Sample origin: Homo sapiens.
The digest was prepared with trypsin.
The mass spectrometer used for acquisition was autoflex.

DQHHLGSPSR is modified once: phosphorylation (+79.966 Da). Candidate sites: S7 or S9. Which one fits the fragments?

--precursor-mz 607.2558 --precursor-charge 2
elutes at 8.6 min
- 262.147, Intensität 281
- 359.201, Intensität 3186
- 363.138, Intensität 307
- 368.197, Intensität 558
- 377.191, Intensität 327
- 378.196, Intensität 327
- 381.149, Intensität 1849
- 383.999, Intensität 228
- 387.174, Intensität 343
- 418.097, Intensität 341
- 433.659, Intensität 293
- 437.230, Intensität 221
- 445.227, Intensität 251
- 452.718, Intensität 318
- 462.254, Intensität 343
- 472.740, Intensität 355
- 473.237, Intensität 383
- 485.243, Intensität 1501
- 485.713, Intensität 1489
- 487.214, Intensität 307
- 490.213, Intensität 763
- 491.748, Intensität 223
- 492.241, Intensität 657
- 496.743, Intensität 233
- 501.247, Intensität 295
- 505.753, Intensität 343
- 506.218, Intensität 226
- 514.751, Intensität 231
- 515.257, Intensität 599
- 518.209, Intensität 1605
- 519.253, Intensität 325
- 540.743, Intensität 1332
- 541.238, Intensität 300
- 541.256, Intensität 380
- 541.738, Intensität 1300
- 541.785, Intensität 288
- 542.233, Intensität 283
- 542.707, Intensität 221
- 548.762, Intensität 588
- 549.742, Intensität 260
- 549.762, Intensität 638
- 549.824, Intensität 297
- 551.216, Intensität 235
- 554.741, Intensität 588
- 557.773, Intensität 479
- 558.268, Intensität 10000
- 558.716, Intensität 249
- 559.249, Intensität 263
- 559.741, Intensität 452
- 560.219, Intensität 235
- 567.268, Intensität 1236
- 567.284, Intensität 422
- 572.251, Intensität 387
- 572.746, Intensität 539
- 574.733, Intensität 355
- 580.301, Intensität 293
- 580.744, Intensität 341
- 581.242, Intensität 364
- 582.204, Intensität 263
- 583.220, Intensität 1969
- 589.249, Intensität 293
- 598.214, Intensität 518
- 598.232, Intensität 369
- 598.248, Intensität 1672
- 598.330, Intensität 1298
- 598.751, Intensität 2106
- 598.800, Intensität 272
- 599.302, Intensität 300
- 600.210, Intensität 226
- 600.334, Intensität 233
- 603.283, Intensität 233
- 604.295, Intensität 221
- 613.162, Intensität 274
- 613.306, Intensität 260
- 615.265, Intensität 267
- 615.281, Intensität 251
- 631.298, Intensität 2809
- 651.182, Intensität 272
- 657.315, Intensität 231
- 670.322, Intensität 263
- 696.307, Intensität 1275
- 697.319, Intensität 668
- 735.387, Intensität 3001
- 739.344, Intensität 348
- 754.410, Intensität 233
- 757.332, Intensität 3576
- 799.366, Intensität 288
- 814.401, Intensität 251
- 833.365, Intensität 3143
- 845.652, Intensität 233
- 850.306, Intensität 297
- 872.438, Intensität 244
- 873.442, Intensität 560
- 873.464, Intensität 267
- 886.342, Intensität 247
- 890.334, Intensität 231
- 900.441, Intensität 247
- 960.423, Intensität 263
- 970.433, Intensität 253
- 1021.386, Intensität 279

The observation of y(2) at 262.147 and y(3) at 359.201 is consistent with S7 and inconsistent with S9. S7 carries the modification: DQHHLGS[Phospho]PSR.

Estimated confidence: near certain
Annotation:
* 262.147 = y(2)
* 359.201 = y(3)
* 363.138 = b(3)-H2O
* 368.197 = y(7)-H3PO4++
* 381.149 = b(3)
* 445.227 = internal HHLG
* 485.243 = y(5)-H3PO4
* 485.713 = y(8)++
* 490.213 = a(4)
* 518.209 = b(4)
* 540.743 = y(9)-H2O++
* 541.238 = y(9)-NH3++
* 549.742 = y(9)++
* 558.268 = parent-H3PO4++
* 583.220 = y(5)
* 598.248 = parent-H2O++
* 598.330 = y(6)-H3PO4
* 598.751 = parent-NH3++
* 631.298 = b(5)
* 696.307 = y(6)
* 735.387 = y(7)-H3PO4
* 757.332 = b(7)-H3PO4
* 833.365 = y(7)
* 872.438 = y(8)-H3PO4
* 970.433 = y(8)
* 1021.386 = b(9)-H2O